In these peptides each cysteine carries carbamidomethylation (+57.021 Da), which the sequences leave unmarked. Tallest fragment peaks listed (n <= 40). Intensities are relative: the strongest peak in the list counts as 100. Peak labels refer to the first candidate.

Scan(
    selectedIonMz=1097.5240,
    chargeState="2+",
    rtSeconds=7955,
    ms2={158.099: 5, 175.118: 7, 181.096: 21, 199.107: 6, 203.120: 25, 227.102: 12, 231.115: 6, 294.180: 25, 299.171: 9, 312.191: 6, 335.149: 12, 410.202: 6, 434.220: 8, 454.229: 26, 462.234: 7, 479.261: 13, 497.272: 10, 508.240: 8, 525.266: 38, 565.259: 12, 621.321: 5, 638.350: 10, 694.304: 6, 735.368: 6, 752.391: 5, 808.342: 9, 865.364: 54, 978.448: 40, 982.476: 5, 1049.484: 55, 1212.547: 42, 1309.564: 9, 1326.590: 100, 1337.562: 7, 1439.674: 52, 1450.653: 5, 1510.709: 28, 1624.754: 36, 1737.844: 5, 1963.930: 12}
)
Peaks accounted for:
* 175.118 = y1
* 199.107 = int(PT(+27.99)-CO)
* 203.120 = a2
* 227.102 = int(PT(+27.99))
* 231.115 = b2
* 299.171 = int(INA)
* 335.149 = y2
* 434.220 = y3
* 454.229 = int(PT(+27.99)IN)
* 462.234 = int(AINY)
* 525.266 = int(PT(+27.99)INA)
* 565.259 = y4
* 638.350 = int(PT(+27.99)INAI)
* 694.304 = y5
* 808.342 = y6
* 865.364 = y7
* 978.448 = y8
* 982.476 = y17 2+
* 1049.484 = y9
* 1212.547 = y10
* 1309.564 = y11-NH3
* 1326.590 = y11
* 1439.674 = y12
* 1510.709 = y13
* 1624.754 = y14
* 1737.844 = y15
* 1963.930 = y17
Candidate: MVPT(+27.99)INAINYALGNEMVCR - 85%
PTMs: formylation on T4
Formula: C93H152N26O29S3
Monoisotopic mass: 2193.0381 Da
Error: -2.1 ppm
Matched intensity: 84%
Bonds covered: 16 of 18
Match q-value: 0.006
Organism: Homo sapiens
Observed mass: 2193.033 Da
Residues the ladder does not order: M1-V2, P3-T4

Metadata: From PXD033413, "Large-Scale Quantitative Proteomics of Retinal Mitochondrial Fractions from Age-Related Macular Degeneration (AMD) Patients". The analysed material came from Homo sapiens. Sample details: material: retinal pigment epithelium, organelle-enriched fraction; clinical group: early AMD (Minnesota Grading System stage 2). The proteins underwent trypsin digestion. What were the spectra measured on? Orbitrap Fusion Lumos.